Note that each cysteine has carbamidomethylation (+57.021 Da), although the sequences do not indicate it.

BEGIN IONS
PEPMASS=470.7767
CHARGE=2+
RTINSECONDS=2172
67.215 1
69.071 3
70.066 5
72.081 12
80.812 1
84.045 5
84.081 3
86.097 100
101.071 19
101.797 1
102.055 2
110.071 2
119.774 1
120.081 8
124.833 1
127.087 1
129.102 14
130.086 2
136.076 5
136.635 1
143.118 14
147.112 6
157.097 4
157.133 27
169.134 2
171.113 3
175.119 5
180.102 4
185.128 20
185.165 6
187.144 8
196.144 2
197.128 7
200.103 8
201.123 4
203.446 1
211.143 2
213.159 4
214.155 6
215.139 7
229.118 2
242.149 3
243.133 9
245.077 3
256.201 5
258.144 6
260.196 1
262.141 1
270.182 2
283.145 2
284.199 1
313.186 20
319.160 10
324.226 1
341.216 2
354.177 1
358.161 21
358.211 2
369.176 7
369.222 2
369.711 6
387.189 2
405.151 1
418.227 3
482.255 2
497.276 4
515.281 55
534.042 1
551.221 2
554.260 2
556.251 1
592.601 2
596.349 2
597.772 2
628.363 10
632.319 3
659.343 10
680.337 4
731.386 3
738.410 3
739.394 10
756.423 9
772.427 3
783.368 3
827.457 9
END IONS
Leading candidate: IAQIPVGDK - 0.99
PTMs: none | Theoretical neutral mass: 939.5389 Da | Error: -0.1 ppm | Explained intensity: 68% | Bonds covered: 8 of 8 | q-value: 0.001 | Protein: ATP synthase subunit alpha (CAUS1442_LOCUS11707, A0A7R9X0Q5) | Order taken from the database: none
Fragment ions:
immonium P: 70.066
immonium V: 72.081
immonium Q-NH3: 84.045
immonium K-NH3: 84.081
immonium L/I: 86.097
immonium Q: 101.071
y1-H2O: 129.102
y1-NH3: 130.086
y1: 147.112
internal-VG: 157.097
a2: 157.133
internal-PV-CO: 169.134
b2: 185.128
internal-PV: 197.128
internal-AQ: 200.103
internal-IP: 211.143
internal-QI-CO: 214.155
internal-QI: 242.149
y5^2: 258.144
y2: 262.141
b3: 313.186
y3: 319.160
internal-PVGD: 369.176
y7-H2O^2: 369.711
y4: 418.227
y5-H2O: 497.276
y5: 515.281
y6: 628.363
y7-H2O: 738.410
y7-NH3: 739.394
y7: 756.423
y8: 827.457

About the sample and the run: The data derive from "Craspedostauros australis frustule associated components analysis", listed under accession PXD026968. The sample was prepared from Craspedostauros australis. Recorded for this sample: material: frustule (cell wall) extract. The protease used was trypsin. Run on Q Exactive HF.